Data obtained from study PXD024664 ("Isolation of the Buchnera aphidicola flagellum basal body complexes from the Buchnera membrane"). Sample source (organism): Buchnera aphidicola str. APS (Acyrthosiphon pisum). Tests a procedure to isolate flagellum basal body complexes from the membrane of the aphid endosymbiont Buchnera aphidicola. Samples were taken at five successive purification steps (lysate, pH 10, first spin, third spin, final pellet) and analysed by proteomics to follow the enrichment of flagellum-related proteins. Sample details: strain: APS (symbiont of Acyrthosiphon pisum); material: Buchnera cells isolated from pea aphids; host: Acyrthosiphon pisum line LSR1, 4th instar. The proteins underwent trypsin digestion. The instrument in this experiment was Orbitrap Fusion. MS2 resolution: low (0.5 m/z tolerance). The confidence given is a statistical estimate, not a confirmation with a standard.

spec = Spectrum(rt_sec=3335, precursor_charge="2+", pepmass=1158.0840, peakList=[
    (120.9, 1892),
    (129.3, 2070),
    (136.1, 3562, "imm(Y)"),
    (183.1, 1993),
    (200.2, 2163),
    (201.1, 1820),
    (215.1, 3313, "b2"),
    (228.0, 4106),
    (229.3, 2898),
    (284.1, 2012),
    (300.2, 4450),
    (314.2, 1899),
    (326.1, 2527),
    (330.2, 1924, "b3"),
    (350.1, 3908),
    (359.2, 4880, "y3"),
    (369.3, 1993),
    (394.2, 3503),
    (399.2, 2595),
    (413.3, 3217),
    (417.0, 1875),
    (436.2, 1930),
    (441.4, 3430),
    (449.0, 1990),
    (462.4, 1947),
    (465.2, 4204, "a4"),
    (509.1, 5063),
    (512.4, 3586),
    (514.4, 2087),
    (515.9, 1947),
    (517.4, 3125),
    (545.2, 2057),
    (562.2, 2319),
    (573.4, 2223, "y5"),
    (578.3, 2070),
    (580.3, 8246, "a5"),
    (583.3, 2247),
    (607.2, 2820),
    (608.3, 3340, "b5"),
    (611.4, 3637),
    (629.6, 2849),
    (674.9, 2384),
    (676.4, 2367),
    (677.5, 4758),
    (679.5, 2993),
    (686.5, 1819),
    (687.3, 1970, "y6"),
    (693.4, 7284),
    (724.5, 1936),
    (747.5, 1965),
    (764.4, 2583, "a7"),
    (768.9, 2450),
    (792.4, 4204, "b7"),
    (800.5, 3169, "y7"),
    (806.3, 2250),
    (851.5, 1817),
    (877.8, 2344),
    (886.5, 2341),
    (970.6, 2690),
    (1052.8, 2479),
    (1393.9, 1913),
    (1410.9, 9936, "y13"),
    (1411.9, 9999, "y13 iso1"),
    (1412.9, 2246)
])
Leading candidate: VDDYDALIPDADLVINLTPDK
Posterior probability: 0.99
Other possibilities: none found
Modifications: none; Elemental formula: C103H163N23O37; Theoretical neutral mass: 2314.1580 Da; Explained intensity: 32%; Cleavages seen: 9 of 20; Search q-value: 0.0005; Protein: Ketol-acid reductoisomerase (NADP(+)) (ilvC, P57655); Location: 88-108; Measured neutral mass: 2314.153 Da; Residues the ladder does not order: V1-D2, Y4-D5, A6-L7, P9-V14, L17-T18, P19-K21